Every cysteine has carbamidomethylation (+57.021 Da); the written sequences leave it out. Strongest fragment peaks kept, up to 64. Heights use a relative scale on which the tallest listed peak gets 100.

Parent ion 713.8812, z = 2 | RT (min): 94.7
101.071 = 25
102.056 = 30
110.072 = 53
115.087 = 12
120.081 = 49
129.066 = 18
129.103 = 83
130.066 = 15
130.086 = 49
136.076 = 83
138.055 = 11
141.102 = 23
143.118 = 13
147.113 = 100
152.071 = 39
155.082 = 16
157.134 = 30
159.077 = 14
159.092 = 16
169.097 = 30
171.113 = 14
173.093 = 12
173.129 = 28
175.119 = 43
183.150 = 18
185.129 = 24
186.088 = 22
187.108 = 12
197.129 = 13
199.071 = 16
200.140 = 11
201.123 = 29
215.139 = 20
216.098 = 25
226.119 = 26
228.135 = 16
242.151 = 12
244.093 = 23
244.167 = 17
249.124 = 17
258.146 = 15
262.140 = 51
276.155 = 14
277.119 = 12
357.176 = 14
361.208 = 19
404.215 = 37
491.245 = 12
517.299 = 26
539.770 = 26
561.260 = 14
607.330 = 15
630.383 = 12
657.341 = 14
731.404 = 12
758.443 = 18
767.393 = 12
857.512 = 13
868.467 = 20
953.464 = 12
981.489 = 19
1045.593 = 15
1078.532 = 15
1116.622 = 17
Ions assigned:
m/z 147.113: y1+ +K
m/z 262.140: y2+ +D
m/z 361.208: y3+ +V
m/z 731.404: y6+ +AWI
m/z 868.467: y7+ +H
m/z 657.341: y11++
m/z 185.129: b2+ +IA
m/z 767.393: b7+
m/z 953.464: b8+ +W
m/z 129.103: y1-H2O+
m/z 130.086: y1-NH3+
m/z 157.134: a2+
m/z 110.072: H immonium
m/z 159.092: W immonium
Likeliest peptide: IAM[Oxidation]NIHAWIVDK
Estimated confidence: 99%
Formula: C65H103N17O17S
Mass error: +2.8 ppm
Cleavages seen: 9 of 11
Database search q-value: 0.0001
Protein match: Disease resistance R13L4/SHOC-2-like LRR domain-containing protein (CELE_F56A8.3, Q95ZS5)
Position in protein: 349-360
Organism: Caenorhabditis elegans
Precursor neutral mass: 1425.748 Da

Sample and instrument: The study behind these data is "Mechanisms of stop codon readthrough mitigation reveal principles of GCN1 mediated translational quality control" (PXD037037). The study's record names Caenorhabditis elegans and Homo sapiens. The peptides come from proteins digested with trypsin. Which instrument and fragmentation? Q Exactive HF and HCD.